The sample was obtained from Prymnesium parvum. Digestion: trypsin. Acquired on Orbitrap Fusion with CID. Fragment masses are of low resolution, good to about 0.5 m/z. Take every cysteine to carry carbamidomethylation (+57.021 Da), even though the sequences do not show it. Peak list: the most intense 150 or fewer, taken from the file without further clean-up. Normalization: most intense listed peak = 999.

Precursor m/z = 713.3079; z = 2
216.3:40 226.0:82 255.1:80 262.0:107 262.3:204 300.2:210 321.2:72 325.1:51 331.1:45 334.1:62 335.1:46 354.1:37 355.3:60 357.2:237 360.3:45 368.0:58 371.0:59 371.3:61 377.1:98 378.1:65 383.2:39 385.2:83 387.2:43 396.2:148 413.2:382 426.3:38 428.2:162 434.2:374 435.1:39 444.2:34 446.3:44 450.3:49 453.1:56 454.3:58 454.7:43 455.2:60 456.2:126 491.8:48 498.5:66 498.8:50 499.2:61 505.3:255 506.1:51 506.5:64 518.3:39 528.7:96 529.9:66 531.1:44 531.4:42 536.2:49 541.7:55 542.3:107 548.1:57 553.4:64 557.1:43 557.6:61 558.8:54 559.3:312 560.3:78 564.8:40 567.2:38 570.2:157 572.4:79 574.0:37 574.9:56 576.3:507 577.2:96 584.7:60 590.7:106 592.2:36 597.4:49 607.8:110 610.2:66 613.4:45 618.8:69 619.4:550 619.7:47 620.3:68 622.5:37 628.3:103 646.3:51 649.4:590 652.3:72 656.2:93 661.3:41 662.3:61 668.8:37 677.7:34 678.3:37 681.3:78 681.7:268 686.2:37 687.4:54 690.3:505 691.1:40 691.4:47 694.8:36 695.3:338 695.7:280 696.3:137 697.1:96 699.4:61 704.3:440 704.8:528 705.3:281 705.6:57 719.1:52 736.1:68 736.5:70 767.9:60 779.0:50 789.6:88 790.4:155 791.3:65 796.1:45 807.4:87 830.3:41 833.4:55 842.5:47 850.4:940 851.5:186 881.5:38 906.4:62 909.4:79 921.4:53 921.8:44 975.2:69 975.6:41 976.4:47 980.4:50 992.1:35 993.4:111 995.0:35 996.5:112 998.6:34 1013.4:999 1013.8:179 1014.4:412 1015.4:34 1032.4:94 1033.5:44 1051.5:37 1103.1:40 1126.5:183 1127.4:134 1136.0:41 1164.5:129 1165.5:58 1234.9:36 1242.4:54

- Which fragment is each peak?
  262.3 y2
300.2 b3
377.1 y3
385.2 a4
396.2 b4-NH3
413.2 b4
434.2 y4
435.1 y4 isotope
505.3 y5
559.3 b5-NH3
560.3 b5-NH3 isotope
576.3 b5
577.2 b5 isotope
619.4 y6
690.3 y7
704.3 precursor-H2O^2
790.4 b7-NH3
791.3 b7-NH3 isotope
807.4 b7
850.4 y8
851.5 y8 isotope
921.4 b8
1013.4 y9
1032.4 b10-NH3
1033.5 b10-NH3 isotope
1126.5 y10
1127.4 y10 isotope
1164.5 b11
1165.5 b11 isotope

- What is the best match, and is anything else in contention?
  GNQLYCANAGDSR - secure, 98%

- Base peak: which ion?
  The identity of the m/z 1013.4 peak is y9: the last 9 residues (YCANAGDSR), charge 1+.

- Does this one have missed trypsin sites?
  None were missed.

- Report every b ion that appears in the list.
  b3, b4, b5, b7, b8 and b11.